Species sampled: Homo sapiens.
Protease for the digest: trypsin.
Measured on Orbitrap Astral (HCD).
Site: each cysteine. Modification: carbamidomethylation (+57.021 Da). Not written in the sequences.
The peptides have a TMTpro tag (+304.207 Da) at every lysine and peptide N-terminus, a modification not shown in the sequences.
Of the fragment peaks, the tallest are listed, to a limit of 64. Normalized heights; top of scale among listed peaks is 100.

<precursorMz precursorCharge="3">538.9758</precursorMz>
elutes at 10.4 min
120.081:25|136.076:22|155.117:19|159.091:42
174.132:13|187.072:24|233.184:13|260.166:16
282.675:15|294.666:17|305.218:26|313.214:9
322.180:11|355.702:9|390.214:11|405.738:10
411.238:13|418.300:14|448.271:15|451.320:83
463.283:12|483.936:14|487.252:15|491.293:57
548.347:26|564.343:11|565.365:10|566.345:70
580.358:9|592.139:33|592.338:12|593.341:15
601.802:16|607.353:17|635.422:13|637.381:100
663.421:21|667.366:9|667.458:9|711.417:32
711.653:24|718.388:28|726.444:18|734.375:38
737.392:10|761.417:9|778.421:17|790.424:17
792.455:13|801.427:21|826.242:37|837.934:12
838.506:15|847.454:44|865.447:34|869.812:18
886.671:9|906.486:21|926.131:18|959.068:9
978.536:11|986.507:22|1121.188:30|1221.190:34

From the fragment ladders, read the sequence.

Converting the precursor at m/z 538.9758 (3+) to neutral mass gives 1613.906 Da.

y ladder as read from the C-terminus, with water plus a proton (19.018) as the base:
y1 451.320: +432.302 = K(+304.21)
y2 566.345: +115.025 = D
y3 637.381: +71.036 = A
Delta (MH+ - last y): 977.53 = an unread stretch

Reading from the N-terminal end, the b series starts at a proton (1.007):
b1 491.293: +490.286 = W with the terminal +304.21
b2 592.338: +101.045 = T
b3 778.421: +186.083 = W
b4 865.447: +87.026 = S
b5 978.536: +113.089 = L/I
Going from the last b ion to the whole peptide (MH+ minus water): 618.37 = tentatively K(+304.21) + W, order unknown

The peptide that matches is WTWSIADK, with a calculated mass of 1613.906 Da. The masses do not tell L from I, so that choice is not read from the ladders.

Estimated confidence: 0.99
Interpreted peaks: 451.320 = y1, 566.345 = y2, 637.381 = y3, 491.293 = b1, 592.338 = b2, 778.421 = b3, 865.447 = b4, 978.536 = b5, 564.343 = a2, 159.091 = imm W